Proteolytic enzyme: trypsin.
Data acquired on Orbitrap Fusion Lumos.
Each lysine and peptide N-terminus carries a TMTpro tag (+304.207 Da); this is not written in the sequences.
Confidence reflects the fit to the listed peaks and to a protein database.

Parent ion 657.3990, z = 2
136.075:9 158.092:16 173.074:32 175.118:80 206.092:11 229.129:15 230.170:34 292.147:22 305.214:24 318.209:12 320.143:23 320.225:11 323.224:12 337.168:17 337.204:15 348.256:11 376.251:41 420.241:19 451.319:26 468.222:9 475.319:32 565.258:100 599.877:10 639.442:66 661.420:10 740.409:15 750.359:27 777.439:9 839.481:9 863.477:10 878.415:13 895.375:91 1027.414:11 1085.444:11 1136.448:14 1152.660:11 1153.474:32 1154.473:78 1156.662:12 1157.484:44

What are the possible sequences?
AVVSSDK
Assignment confidence: very high

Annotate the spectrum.
305.214 (whole tag), 348.256 (a1), 376.251 (b1), 420.241 (y5++), 451.319 (y1), 475.319 (b2), 661.420 (b4), 740.409 (y4), 839.481 (y5), 863.477 (b6)

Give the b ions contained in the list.
b1, b2, b4 and b6.